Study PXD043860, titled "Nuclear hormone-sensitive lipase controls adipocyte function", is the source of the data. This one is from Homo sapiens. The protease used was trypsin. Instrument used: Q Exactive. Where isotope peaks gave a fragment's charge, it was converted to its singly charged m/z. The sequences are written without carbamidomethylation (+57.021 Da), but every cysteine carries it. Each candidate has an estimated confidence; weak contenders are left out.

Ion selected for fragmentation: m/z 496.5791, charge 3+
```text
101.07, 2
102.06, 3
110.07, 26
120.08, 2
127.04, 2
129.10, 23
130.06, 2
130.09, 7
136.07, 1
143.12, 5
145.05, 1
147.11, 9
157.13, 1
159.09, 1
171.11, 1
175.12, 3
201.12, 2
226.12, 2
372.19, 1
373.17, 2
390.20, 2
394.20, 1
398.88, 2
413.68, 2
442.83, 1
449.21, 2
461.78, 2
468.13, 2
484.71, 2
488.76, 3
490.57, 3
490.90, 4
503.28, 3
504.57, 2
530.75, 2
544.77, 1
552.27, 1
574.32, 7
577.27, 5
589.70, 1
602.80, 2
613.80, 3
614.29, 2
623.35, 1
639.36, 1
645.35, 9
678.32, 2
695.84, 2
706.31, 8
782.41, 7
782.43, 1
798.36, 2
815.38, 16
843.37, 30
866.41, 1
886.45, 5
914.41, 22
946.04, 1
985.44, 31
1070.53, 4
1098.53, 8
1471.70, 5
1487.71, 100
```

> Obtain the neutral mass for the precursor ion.
1486.715 Da, from (m/z − 1.00728) × 3.

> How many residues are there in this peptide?
12 residues.

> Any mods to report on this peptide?
No modifications to list.

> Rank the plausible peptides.
1) RYEQEHAAIQDK - very strong, 99%

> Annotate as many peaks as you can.
y1 +K at 147.11, y3 +QD at 390.20, y4 +I at 503.28, y5 +A at 574.32, y6 +A at 645.35, y7 +H at 782.41, b3 +RYE at 449.21, b4 +Q at 577.27, b5 +E at 706.31, b6 +H at 843.37, b7 +A at 914.41, b8 +A at 985.44, b9 +I at 1098.53, b10²⁺ +Q at 613.80, y1-H2O at 129.10, y1-NH3 at 130.09, y3-H2O at 372.19, y3-NH3 at 373.17, b6-NH3²⁺ at 413.68, b8-NH3²⁺ at 484.71, a5 at 678.32, a6 at 815.38, a9 at 1070.53, precursor-H2O³⁺ at 490.57, precursor-NH3³⁺ at 490.90, precursor at 1487.71, immonium Q at 101.07, immonium E at 102.06, immonium H at 110.07, immonium Y at 136.07

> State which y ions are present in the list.
y1, y3, y4, y5, y6 and y7.

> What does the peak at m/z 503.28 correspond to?
You are looking at y4 at m/z 503.28, which corresponds to the last 4 residues (IQDK), charge 1+.

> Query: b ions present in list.
b3, b4, b5, b6, b7, b8, b9 and b10.